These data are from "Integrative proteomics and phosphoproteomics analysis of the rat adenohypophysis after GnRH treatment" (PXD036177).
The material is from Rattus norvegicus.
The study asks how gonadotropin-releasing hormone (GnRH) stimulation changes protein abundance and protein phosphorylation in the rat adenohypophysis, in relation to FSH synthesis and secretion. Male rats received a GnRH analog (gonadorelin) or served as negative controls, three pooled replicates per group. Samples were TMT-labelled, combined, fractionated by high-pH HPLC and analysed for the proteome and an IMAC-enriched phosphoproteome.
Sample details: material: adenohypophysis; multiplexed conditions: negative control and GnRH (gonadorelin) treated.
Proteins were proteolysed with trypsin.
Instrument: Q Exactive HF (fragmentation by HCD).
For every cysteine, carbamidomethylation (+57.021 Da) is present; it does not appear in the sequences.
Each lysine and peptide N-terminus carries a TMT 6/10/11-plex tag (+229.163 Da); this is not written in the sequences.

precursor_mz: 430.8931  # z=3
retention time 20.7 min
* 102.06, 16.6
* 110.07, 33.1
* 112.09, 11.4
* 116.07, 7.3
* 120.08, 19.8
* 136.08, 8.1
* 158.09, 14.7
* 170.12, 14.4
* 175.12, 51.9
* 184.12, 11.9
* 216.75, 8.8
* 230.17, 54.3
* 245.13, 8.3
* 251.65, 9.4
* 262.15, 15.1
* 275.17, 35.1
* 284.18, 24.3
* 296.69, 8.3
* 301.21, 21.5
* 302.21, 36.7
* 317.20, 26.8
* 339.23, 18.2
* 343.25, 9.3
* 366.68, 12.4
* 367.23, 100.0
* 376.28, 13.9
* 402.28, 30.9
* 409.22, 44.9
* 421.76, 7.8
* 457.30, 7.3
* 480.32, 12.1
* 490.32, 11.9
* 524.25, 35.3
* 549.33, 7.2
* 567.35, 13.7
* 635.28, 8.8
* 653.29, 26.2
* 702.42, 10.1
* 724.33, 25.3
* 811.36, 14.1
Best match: HLSAEDFSR
Probability correct: 99%
Also possible: n/a
Theoretical neutral mass: 1289.6567 Da
Explained intensity: 71%
Backbone bonds with an ion: 8 of 8
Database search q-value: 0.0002
Protein's organism: Rattus norvegicus
Measured neutral mass: 1289.657 Da
Residues the ladder does not order: none
Peak assignments: y1+ +R 175.12, y2+ +S 262.15, y3+ +F 409.22, y4+ +D 524.25, y5+ +E 653.29, y6+ +A 724.33, y7+ +S 811.36, b1+ +H 367.23, b1++ 184.12, b2+ +L 480.32, b3+ +S 567.35, b3++ 284.18, y1-NH3+ 158.09, y2-NH3+ 245.13, y5-H2O+ 635.28, b3-H2O+ 549.33, b3-H2O++ 275.17, a1+ 339.23, Imm-E 102.06, Imm-H 110.07, Imm-R-NH3 112.09, Imm-F 120.08, cleaved tag 230.17